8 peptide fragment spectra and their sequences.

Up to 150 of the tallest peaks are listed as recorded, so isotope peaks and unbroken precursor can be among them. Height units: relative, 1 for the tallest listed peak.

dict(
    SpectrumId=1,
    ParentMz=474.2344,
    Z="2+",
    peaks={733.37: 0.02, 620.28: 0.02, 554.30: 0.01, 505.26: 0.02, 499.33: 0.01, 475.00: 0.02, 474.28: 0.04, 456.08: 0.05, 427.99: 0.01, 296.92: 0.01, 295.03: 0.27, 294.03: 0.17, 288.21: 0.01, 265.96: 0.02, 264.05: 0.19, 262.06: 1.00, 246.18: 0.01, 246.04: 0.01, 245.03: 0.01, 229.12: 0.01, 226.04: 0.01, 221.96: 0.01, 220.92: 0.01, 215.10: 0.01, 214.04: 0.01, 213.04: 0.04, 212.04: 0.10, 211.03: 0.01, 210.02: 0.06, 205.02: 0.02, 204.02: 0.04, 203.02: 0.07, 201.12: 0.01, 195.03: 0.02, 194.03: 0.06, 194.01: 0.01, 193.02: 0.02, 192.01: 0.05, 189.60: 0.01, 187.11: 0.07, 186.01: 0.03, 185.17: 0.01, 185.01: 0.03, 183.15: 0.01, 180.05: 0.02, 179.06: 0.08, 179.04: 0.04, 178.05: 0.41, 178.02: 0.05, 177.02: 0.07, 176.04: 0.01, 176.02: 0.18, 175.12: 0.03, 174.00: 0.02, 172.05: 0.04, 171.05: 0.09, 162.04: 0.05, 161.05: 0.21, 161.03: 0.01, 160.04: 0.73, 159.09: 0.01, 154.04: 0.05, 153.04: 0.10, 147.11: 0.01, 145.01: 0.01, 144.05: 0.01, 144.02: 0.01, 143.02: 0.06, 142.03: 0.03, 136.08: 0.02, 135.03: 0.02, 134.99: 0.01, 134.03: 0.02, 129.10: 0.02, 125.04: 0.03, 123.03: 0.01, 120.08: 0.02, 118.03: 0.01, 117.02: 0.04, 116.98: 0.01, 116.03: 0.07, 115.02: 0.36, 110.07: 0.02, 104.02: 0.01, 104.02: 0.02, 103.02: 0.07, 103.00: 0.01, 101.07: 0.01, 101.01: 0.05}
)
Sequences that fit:
  DVLDAMQR - strong
PTMs: none | Theoretical neutral mass: 946.4542 Da | Matched intensity: 3%
Ion assignments: 175.12 (y1+) | 505.26 (y4+) | 620.28 (y5+) | 733.37 (y6+) | 215.10 (b2+) | 187.11 (a2+) | 101.07 (imm. Q)

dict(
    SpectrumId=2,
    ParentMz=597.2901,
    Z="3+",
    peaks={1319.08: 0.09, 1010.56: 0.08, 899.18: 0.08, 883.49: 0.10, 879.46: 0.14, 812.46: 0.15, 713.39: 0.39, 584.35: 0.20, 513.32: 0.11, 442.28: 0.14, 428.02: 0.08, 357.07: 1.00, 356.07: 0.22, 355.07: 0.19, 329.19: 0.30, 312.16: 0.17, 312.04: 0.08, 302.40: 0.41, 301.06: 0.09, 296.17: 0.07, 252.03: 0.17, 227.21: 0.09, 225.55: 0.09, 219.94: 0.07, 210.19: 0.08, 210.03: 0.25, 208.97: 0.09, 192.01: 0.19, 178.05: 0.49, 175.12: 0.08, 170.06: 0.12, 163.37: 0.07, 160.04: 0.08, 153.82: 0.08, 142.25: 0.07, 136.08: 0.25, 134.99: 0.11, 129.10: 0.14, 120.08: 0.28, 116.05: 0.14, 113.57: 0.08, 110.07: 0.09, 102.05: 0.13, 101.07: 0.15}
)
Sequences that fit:
  DTLMC(cam)SAQAVEAAIGPR - very strong
PTMs: carbamidomethylation on C5 | Theoretical neutral mass: 1788.8499 Da | Matched intensity: 26%
Ion assignments: 175.12 (y1+) | 329.19 (y3+) | 442.28 (y4+) | 513.32 (y5+) | 584.35 (y6+) | 713.39 (y7+) | 812.46 (y8+) | 883.49 (y9+) | 312.16 (b3-H2O+) | 101.07 (imm. Q) | 102.05 (imm. E)

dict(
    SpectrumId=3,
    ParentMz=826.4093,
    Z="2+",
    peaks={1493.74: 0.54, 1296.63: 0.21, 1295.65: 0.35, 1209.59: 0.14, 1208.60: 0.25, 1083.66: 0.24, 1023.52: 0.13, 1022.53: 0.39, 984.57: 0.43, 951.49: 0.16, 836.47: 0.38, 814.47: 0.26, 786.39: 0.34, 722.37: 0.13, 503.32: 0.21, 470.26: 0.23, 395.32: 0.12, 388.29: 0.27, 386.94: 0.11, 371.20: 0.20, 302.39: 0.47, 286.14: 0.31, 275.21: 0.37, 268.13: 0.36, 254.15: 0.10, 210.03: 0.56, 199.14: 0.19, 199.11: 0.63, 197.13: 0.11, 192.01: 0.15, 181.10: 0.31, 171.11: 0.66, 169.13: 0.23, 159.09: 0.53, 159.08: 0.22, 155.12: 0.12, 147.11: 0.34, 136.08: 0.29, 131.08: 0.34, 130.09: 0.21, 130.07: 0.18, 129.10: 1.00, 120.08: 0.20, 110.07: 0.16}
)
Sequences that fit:
  SAPTSWADFWDIKK - very strong
PTMs: none | Theoretical neutral mass: 1650.8042 Da | Matched intensity: 49%
Ion assignments: 147.11 (y1+) | 275.21 (y2+) | 388.29 (y3+) | 503.32 (y4+) | 836.47 (y6+) | 951.49 (y7+) | 1022.53 (y8+) | 1208.60 (y9+) | 1295.65 (y10+) | 1493.74 (y12+) | 159.08 (b2+) | 129.10 (y1-H2O+) | 130.09 (y1-NH3+) | 131.08 (a2+) | 268.13 (PTS-H2O internal) | 286.14 (PTS internal) | 120.08 (imm. F) | 159.09 (imm. W)

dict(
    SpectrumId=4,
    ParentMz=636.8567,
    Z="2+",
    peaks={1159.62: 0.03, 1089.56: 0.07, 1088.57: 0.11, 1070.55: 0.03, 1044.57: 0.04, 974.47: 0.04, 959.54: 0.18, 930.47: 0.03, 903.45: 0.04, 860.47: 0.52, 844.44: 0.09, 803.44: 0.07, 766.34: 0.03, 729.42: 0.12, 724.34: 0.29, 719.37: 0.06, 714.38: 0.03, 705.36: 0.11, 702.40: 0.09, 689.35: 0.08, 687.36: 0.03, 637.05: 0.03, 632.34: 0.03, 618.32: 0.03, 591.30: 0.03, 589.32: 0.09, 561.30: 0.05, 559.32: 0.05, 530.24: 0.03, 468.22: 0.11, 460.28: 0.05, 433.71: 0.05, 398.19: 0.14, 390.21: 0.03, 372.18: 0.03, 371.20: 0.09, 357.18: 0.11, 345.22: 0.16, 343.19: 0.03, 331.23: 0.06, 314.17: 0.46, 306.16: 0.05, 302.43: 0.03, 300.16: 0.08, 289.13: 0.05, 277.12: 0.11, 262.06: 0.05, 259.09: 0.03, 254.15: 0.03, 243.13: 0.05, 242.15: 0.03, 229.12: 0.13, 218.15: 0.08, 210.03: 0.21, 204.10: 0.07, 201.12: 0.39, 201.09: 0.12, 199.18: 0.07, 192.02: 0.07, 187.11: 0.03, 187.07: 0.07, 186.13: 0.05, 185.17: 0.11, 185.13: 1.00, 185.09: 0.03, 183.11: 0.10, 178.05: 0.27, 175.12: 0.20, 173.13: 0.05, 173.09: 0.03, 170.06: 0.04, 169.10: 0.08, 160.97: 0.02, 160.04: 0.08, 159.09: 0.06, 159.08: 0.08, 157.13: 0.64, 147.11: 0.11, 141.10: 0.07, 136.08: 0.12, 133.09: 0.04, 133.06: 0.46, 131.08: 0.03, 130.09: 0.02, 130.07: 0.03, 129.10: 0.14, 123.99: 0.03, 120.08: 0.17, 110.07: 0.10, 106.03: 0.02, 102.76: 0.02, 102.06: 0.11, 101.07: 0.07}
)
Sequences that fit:
  LAEVGTLEEIAK - very strong
PTMs: none | Theoretical neutral mass: 1271.6973 Da | Matched intensity: 49%
Ion assignments: 147.11 (y1+) | 218.15 (y2+) | 331.23 (y3+) | 460.28 (y4+) | 589.32 (y5+) | 702.40 (y6+) | 803.44 (y7+) | 860.47 (y8+) | 959.54 (y9+) | 1088.57 (y10+) | 1159.62 (y11+) | 185.13 (b2+) | 314.17 (b3+) | 129.10 (y1-H2O+) | 130.09 (y1-NH3+) | 201.12 (y2-NH3+) | 343.19 (y6-NH3++) | 157.13 (a2+) | 131.08 (GT-CO internal) | 159.08 (GT internal) | 173.09 (AE-CO internal) | 201.09 (AE internal) | 229.12 (EV internal) | 243.13 (LE internal) | 259.09 (EE internal) | 300.16 (AEV internal) | 357.18 (AEVG internal) | 102.06 (imm. E) | 186.13 (b2+ 13C)

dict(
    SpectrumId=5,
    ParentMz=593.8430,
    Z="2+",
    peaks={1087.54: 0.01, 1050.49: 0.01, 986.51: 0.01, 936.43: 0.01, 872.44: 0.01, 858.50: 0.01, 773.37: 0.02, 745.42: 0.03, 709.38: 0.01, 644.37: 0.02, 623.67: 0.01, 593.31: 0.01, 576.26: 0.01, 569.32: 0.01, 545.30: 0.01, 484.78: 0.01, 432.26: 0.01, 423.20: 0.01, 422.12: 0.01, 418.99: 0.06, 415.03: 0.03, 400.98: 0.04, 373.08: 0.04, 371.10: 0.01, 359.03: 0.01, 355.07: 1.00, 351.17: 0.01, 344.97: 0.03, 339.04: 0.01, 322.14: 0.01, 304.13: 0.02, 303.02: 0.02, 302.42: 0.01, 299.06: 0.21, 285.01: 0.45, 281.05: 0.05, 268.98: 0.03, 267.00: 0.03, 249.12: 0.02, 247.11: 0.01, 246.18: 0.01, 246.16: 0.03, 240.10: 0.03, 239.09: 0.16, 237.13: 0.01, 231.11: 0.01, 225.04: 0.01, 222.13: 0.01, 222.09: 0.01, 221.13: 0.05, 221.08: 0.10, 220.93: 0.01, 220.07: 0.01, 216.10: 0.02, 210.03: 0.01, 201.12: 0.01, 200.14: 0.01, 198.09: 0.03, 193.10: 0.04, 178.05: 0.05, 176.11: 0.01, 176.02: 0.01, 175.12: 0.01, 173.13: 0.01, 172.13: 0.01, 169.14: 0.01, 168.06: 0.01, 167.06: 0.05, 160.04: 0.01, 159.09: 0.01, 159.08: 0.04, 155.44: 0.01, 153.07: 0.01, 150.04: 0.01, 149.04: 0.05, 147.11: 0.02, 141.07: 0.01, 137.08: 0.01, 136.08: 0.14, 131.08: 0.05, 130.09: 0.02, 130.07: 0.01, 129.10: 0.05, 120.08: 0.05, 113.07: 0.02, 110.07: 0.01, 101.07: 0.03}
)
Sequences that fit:
  LSQLTVALDAR - strong
PTMs: none | Theoretical neutral mass: 1185.6717 Da | Matched intensity: 4%
Ion assignments: 175.12 (y1+) | 246.16 (y2+) | 545.30 (y5+) | 644.37 (y6+) | 745.42 (y7+) | 858.50 (y8+) | 201.12 (b2+) | 484.78 (y9-H2O++) | 173.13 (a2+) | 101.07 (imm. Q)

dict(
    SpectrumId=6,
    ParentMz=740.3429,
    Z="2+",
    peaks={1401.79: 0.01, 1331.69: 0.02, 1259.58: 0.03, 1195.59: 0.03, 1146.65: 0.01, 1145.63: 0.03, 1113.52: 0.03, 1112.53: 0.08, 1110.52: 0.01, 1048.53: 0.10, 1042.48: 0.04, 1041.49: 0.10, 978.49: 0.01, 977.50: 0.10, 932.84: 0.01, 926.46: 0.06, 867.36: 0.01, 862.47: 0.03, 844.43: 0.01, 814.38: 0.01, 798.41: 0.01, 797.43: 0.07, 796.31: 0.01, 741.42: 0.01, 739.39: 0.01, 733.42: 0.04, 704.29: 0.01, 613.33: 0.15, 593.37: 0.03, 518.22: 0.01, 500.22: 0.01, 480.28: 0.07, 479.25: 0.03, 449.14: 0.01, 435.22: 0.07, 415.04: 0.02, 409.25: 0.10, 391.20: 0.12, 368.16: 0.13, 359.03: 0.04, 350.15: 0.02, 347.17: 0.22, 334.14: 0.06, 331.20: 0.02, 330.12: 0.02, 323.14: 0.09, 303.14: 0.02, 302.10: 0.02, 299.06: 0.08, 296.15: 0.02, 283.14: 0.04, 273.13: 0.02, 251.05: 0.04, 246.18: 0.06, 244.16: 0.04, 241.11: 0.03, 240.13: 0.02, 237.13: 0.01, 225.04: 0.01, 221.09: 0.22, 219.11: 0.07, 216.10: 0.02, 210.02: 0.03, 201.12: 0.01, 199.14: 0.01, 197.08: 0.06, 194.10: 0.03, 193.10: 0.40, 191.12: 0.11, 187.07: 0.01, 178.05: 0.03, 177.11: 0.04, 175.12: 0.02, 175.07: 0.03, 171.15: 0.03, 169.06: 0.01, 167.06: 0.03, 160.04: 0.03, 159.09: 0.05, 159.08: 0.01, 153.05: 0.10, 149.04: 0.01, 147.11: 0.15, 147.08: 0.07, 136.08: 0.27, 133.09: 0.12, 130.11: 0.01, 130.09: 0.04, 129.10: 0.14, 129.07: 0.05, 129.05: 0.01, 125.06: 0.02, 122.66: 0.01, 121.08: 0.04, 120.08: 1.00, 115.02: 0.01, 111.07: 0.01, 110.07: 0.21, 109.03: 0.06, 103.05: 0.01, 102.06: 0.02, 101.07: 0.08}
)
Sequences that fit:
  GYFADEGM(ox)LAYVK - very strong
PTMs: oxidation on M8 | Theoretical neutral mass: 1478.6752 Da | Matched intensity: 56%
Ion assignments: 147.11 (y1+) | 246.18 (y2+) | 409.25 (y3+) | 480.28 (y4+) | 593.37 (y5+) | 797.43 (y7+) | 926.46 (y8+) | 1041.49 (y9+) | 1112.53 (y10+) | 221.09 (b2+) | 368.16 (b3+) | 129.10 (y1-H2O+) | 130.09 (y1-NH3+) | 733.42 (y7-CH4SO+) | 862.47 (y8-CH4SO+) | 1048.53 (y10-CH4SO+) | 350.15 (b3-H2O+) | 193.10 (a2+) | 159.08 (AD-CO internal) | 187.07 (AD internal) | 191.12 (FA-CO internal) | 219.11 (FA internal) | 302.10 (DEG internal) | 334.14 (FAD internal) | 449.14 (DEGM(ox) internal) | 102.06 (imm. E) | 120.08 (imm. F) | 136.08 (imm. Y) | 121.08 (imm. F 13C) | 130.11 (y1-H2O+ 13C) | 194.10 (a2+ 13C)

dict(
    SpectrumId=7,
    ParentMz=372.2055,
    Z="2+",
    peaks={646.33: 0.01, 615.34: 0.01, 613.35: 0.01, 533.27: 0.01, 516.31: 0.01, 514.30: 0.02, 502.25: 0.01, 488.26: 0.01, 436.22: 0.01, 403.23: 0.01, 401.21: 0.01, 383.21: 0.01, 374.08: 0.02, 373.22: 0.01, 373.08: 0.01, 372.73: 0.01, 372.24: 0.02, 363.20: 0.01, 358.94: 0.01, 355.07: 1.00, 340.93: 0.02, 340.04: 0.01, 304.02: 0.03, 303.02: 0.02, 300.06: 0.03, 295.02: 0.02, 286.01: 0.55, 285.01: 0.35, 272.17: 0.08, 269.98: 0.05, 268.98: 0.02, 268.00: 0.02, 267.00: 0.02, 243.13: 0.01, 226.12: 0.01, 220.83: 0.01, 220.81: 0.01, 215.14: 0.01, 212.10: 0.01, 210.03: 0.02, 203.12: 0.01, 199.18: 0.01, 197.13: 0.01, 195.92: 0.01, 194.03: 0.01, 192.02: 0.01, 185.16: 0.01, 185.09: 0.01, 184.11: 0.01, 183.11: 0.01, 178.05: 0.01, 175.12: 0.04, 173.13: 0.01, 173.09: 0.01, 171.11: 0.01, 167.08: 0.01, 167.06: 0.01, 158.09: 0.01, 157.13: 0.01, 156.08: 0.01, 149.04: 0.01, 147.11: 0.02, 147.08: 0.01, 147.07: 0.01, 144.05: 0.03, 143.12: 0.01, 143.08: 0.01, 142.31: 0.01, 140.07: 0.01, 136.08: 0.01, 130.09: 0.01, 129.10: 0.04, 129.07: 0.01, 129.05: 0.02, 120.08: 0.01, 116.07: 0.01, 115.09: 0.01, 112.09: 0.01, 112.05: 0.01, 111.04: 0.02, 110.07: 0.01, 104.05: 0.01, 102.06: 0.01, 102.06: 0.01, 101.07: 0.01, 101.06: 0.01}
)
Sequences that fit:
  AGTLEPR - strong
PTMs: none | Theoretical neutral mass: 742.3974 Da | Matched intensity: 7%
Ion assignments: 175.12 (y1+) | 272.17 (y2+) | 401.21 (y3+) | 514.30 (y4+) | 615.34 (y5+) | 129.07 (b2+) | 158.09 (y1-NH3+) | 383.21 (y3-H2O+) | 212.10 (b3-H2O+) | 101.07 (a2+) | 363.20 (parent-H2O++) | 102.06 (imm. E) | 112.09 (imm. R-NH3)

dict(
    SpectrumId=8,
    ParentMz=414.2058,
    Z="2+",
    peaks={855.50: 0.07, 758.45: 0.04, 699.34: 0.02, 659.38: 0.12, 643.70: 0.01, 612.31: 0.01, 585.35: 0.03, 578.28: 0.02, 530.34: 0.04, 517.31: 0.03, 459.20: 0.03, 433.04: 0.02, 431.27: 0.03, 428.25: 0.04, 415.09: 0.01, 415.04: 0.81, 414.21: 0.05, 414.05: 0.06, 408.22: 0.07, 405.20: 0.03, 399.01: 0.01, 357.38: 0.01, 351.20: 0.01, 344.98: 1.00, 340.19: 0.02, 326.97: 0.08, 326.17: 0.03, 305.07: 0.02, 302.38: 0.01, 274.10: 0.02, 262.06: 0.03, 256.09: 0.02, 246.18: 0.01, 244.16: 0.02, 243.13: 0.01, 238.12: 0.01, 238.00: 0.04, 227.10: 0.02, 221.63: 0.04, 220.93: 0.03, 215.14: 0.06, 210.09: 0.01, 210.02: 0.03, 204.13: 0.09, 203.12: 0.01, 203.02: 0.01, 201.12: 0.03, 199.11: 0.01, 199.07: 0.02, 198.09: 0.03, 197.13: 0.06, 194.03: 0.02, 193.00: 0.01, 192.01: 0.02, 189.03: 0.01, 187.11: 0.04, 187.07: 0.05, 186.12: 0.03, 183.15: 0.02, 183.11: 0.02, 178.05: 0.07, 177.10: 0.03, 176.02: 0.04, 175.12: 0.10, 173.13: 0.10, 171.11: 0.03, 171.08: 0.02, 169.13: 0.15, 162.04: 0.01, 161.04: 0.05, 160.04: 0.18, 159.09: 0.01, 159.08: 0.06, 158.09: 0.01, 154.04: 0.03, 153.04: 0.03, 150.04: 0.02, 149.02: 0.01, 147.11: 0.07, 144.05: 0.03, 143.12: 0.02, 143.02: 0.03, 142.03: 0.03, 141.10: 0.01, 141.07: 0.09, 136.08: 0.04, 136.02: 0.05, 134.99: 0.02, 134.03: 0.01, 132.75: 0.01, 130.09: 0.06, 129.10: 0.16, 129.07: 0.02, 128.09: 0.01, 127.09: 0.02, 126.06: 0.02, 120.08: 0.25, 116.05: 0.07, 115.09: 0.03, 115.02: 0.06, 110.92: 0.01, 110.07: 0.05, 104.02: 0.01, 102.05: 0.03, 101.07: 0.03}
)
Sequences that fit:
  QSGFGFGK - very strong
PTMs: none | Theoretical neutral mass: 826.3974 Da | Matched intensity: 18%
Ion assignments: 147.11 (y1+) | 204.13 (y2+) | 351.20 (y3+) | 408.22 (y4+) | 612.31 (y6+) | 699.34 (y7+) | 129.10 (y1-H2O+) | 130.09 (y1-NH3+) | 186.12 (y2-H2O+) | 187.11 (y2-NH3+) | 198.09 (b2-H2O+) | 199.07 (b2-NH3+) | 256.09 (b3-NH3+) | 459.20 (b5-H2O+) | 101.07 (a1+) | 405.20 (parent-H2O++) | 414.21 (parent++) | 120.08 (imm. F)

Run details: The digestion used trypsin. The instrument in this experiment was Orbitrap Fusion. Fragment m/z values are singly charged equivalents where a charge could be assigned, and as recorded otherwise.